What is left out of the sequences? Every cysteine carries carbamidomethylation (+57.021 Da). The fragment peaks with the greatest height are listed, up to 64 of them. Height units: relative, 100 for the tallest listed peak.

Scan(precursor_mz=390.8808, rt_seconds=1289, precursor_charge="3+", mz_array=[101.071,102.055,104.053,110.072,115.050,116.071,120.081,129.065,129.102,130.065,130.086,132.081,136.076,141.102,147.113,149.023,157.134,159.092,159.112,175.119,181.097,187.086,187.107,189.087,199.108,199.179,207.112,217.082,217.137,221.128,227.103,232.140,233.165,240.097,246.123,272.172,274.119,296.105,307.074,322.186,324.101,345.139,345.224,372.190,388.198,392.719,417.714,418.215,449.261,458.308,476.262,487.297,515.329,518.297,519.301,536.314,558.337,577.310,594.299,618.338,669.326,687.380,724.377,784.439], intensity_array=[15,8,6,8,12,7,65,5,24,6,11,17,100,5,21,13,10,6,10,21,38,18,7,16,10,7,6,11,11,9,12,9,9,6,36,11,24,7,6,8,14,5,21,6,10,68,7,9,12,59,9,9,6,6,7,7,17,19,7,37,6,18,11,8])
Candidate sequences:
* SWLPEASKPR (prob. 99%)
Modified residues: none
Elemental formula: C53H83N15O15
Calculated mass: 1169.6193 Da
Mass error: +1.1 ppm
Bond coverage: 7 of 9
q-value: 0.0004
Order not shown by the fragments: S1-W2, S7-K8
Explained peaks:
175.12 → y1
272.17 → y2
487.30 → y4
558.34 → y5
687.38 → y6
784.44 → y7
392.72 → y7 2+
449.26 → y8 2+
274.12 → b2
246.12 → a2
102.06 → imm. E
159.09 → imm. W

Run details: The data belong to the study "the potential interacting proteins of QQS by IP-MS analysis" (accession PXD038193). Species: Arabidopsis thaliana. Conditions of this sample: material: anthers; time: flower stage 12-15; genotype: QQS overexpression (35S:QQS-GFP); extract: anti-GFP immunoprecipitation. Proteins were proteolysed with trypsin. The fragmentation method was HCD, and the measurements were made on LTQ.